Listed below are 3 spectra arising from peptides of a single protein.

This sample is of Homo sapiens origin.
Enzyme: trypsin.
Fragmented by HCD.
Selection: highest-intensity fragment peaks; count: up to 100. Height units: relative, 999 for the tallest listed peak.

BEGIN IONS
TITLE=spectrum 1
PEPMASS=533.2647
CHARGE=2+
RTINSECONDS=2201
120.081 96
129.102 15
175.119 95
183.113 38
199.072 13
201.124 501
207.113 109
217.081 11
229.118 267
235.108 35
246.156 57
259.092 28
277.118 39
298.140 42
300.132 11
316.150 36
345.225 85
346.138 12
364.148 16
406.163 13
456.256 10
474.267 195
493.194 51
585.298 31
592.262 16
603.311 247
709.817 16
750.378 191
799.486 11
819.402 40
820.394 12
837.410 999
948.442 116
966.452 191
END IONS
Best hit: VESFEEVAR [almost certain]
Annotation:
m/z 120.08: F immonium
m/z 175.12: y1+
m/z 199.07: internal ES-H2O
m/z 201.12: a2+
m/z 207.11: internal SF-CO
m/z 217.08: internal ES
m/z 229.12: b2+
m/z 235.11: internal SF
m/z 246.16: y2+
m/z 259.09: internal EE
m/z 277.12: internal FE
m/z 298.14: b3-H2O+
m/z 316.15: b3+
m/z 345.23: y3+
m/z 346.14: internal ESF-H2O
m/z 364.15: internal ESF
m/z 406.16: internal FEE
m/z 456.26: y4-H2O+
m/z 474.27: y4+
m/z 493.19: internal ESFE
m/z 585.30: y5-H2O+
m/z 592.26: b5+
m/z 603.31: y5+
m/z 750.38: y6+
m/z 819.40: y7-H2O+
m/z 837.41: y7+
m/z 948.44: y8-H2O+
m/z 966.45: y8+

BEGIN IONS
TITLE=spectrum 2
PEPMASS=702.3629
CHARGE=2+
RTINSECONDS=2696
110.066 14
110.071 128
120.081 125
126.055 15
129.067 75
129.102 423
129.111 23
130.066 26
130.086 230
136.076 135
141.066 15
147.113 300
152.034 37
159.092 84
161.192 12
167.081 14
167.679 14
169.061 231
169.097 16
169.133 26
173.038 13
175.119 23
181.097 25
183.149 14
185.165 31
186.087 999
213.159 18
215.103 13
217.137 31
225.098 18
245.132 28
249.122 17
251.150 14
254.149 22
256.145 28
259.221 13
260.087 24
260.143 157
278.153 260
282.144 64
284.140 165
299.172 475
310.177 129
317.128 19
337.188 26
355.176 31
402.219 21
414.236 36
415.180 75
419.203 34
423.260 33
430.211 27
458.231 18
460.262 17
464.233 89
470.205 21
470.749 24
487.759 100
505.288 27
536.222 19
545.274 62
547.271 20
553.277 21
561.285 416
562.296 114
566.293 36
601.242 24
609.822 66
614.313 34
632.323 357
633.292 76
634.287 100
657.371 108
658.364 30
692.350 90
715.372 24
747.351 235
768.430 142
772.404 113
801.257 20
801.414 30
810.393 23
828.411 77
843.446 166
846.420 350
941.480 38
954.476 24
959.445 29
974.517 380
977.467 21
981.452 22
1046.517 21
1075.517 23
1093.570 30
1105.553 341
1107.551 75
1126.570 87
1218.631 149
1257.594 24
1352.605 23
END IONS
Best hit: GQIMKVDAPWMK [almost certain]
Annotation:
m/z 129.10: y1-H2O+
m/z 130.09: y1-NH3+
m/z 147.11: y1+
m/z 159.09: W immonium
m/z 169.06: b2-NH3+
m/z 169.10: internal AP
m/z 186.09: b2+
m/z 215.10: internal VD
m/z 217.14: internal IM-CO
m/z 245.13: internal IM
m/z 256.15: internal PW-CO
m/z 260.14: y2-H2O+
m/z 278.15: y2+
m/z 282.14: b3-NH3+
m/z 284.14: internal PW
m/z 299.17: b3+
m/z 355.18: internal APW
m/z 402.22: a4+
m/z 414.24: internal KVDA
m/z 415.18: internal PWM
m/z 430.21: b4+
m/z 464.23: y3+
m/z 470.21: internal DAPW
m/z 470.75: b9++
m/z 487.76: y8++
m/z 553.28: y9++
m/z 561.29: y4+
m/z 609.82: y10++
m/z 632.32: y5+
m/z 657.37: b6+
m/z 747.35: y6+
m/z 772.40: b7+
m/z 828.41: y7-H2O+
m/z 843.45: b8+
m/z 846.42: y7+
m/z 974.52: y8+
m/z 1105.55: y9+
m/z 1126.57: b10+
m/z 1218.63: y10+

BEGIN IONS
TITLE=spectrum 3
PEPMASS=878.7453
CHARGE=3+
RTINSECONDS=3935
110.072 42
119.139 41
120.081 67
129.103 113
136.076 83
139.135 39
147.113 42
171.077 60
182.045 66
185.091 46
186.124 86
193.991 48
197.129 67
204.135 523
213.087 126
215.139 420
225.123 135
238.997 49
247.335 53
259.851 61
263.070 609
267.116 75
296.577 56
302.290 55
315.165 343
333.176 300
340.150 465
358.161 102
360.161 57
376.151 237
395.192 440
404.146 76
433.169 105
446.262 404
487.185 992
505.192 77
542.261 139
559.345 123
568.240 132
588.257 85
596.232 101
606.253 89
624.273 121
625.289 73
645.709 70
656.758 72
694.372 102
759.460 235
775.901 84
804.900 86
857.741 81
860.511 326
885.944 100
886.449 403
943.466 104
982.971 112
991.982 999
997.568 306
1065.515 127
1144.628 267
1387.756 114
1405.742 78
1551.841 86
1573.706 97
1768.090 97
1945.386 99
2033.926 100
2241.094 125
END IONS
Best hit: ELDM(+15.99)FPDYGYGWFHTSLILEGK [almost certain]
Annotation:
m/z 110.07: H immonium
m/z 120.08: F immonium
m/z 129.10: y1-H2O+
m/z 136.08: Y immonium
m/z 147.11: y1+
m/z 185.09: internal PD-CO
m/z 186.12: y2-H2O+
m/z 204.14: y2+
m/z 213.09: internal PD
m/z 215.14: a2+
m/z 225.12: b2-H2O+
m/z 263.07: internal DM(+15.99)
m/z 315.17: y3-H2O+
m/z 333.18: y3+
m/z 340.15: b3-H2O+
m/z 358.16: b3+
m/z 376.15: internal LDM(+15.99)
m/z 433.17: internal PDYG
m/z 446.26: y4+
m/z 487.19: b4-H2O+
m/z 505.19: b4+
m/z 559.35: y5+
m/z 596.23: internal PDYGY
m/z 694.37: y12++
m/z 759.46: y7+
m/z 775.90: y13++
m/z 860.51: y8+
m/z 885.94: y15++
m/z 943.47: y16++
m/z 982.97: y17-H2O++
m/z 991.98: y17++
m/z 997.57: y9+
m/z 1065.52: y18++
m/z 1144.63: y10+
m/z 1387.76: y12+

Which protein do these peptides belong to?
D-amino-acid oxidase (DAO, P14920).

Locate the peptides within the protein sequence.
ELDMFPDYGYGWFHTSLILEGK (121-142), VESFEEVAR (164-172), GQIMKVDAPWMK (200-211).

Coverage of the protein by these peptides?
43 of 347 residues; coverage 12%.